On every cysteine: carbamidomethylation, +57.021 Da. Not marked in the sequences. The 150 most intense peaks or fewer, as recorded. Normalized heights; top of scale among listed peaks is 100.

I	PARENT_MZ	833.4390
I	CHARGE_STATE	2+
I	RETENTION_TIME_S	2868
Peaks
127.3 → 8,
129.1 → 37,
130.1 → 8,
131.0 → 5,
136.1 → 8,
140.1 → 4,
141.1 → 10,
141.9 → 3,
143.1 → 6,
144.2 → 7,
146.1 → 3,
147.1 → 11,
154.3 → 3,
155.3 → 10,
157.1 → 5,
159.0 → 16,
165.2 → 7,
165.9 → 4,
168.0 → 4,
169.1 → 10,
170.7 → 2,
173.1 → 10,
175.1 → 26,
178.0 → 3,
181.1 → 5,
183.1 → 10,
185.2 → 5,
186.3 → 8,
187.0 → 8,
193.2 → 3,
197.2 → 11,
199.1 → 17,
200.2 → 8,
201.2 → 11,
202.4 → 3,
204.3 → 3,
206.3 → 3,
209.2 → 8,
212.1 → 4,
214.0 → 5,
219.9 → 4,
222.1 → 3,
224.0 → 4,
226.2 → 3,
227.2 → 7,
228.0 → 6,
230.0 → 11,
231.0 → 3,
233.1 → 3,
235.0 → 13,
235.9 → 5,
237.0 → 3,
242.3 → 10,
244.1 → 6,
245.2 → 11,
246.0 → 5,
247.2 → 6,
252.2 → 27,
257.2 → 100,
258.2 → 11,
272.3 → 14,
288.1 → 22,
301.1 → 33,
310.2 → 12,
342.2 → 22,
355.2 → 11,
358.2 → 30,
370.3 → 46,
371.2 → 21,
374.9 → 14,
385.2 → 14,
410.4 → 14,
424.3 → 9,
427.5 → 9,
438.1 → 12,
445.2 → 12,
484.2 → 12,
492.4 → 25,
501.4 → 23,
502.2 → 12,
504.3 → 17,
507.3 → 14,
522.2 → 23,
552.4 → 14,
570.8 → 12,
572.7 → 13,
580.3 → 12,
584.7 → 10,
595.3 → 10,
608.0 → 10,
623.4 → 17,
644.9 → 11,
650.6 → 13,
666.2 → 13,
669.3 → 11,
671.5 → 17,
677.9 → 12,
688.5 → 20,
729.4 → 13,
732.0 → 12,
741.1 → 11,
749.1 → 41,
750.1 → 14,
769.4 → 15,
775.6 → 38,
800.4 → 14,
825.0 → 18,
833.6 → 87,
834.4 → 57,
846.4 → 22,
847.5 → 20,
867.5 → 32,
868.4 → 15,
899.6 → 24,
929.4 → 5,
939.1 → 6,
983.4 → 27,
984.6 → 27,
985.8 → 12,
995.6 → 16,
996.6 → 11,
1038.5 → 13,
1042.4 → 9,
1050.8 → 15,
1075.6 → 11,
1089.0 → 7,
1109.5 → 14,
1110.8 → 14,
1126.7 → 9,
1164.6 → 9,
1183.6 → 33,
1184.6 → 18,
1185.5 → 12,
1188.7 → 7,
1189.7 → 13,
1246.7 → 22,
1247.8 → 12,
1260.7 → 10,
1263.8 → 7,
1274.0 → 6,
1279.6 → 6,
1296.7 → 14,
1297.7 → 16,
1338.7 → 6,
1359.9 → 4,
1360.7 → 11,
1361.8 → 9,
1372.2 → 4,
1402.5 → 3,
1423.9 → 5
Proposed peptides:
1) GAQLITVHASWGSGPGK: very high
Mods: none; Calculated monoisotopic mass: 1664.8635 Da; Precursor mass error: -0.0 ppm; Explained intensity: 26%; Observed mass: 1664.863 Da; Order taken from the database: G1-A2, T6-V7
Ion assignments:
y1	147.1
y2	204.3
y3	301.1
y4	358.2
y5	445.2
y7	688.5
y8	775.6
y9	846.4
y10	983.4
y10^2	492.4
y12	1183.6
y13	1296.7
b2	129.1
b3	257.2
b4	370.3
b11	1164.6
y13-NH3	1279.6
a4	342.2
imm W	159.0
y12 isotope	1184.6

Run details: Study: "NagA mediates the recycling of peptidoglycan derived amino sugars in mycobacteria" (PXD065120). The sample comes from Mycolicibacterium smegmatis. Sample details: material: whole cells; medium: Middlebrook 7H9; time: mid-exponential phase (OD600 0.8); genotype: wild type. Protease for the digest: trypsin. Acquisition was done on Orbitrap Fusion. MS2 resolution: low (0.5 m/z tolerance).